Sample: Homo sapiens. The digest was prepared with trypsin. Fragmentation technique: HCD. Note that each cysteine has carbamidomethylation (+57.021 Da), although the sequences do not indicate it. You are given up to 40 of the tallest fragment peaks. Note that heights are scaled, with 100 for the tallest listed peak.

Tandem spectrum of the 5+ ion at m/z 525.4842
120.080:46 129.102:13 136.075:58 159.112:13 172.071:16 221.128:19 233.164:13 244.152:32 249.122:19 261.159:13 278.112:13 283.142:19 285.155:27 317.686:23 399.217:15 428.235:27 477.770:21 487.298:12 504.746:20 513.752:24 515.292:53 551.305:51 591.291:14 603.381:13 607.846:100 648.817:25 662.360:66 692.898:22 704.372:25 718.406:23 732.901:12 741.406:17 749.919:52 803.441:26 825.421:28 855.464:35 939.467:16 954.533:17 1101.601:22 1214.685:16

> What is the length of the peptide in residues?
23 residues in total.

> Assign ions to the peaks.
y5+ = 603.381, y6+ = 718.406, y7+ = 855.464, y7++ = 428.235, y8+ = 954.533, y8++ = 477.770, y9+ = 1101.601, y9++ = 551.305, y10+ = 1214.685, y10++ = 607.846, y12++ = 692.898, y13++ = 749.919, b5+ = 515.292, b6+ = 662.360, b7+ = 825.421, b8+ = 939.467, b9++ = 513.752, b12++ = 648.817, y1-H2O+ = 129.102, y13-NH3++ = 741.406, b9-H2O++ = 504.746, a5+ = 487.298, internal-NG = 172.071, internal-IF-CO = 233.164, internal-IF = 261.159, internal-YN = 278.112, internal-NGI = 285.155, imm. F = 120.080, imm. Y = 136.075

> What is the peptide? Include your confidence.
- STRAVFYNSVNGIIFVHDLTNKK | 0.99

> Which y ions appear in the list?
y5, y6, y7, y8, y9, y10, y12 and y13.

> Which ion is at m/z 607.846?
Identity of m/z 607.846: y10++ - the last 10 residues (IFVHDLTNKK), charge 2+.

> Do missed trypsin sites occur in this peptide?
Yes; the enzyme missed 2, after R3 and K22.